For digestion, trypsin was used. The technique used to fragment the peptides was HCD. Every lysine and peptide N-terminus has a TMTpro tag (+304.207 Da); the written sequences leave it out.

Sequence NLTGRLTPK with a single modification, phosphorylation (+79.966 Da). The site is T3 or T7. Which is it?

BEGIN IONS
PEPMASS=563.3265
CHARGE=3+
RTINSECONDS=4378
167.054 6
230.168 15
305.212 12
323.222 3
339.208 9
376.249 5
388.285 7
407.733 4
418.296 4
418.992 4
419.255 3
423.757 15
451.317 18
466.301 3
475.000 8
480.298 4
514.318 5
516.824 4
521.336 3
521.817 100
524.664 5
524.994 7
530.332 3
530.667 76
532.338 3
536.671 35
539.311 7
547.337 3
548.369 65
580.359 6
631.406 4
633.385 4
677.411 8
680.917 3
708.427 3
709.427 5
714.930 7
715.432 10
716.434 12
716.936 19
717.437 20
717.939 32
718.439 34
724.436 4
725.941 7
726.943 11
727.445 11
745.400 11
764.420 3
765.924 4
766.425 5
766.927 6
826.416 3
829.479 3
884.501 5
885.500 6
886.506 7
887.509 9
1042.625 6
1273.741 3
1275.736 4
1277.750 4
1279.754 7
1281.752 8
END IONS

The site that agrees with b5²⁺ at 423.757, b6²⁺ at 480.298 and b3 at 633.385 is T7 and not T3. The position is T7, as in NLTGRLT[+79.9663]PK.

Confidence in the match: confident, 99%
Peak identities:
* 451.317 = y1 +K
* 548.369 = y2 +P
* 419.255 = b1 +N
* 532.338 = b2 +L
* 633.385 = b3 +T
* 423.757 = b5²⁺ +GR
* 480.298 = b6²⁺ +L
* 631.406 = y3-H3PO4
* 829.479 = b5-NH3
* 1042.625 = b7-H3PO4
* 521.817 = b7-H3PO4²⁺
* 530.667 = parent-H3PO4³⁺
* 305.212 = tag ion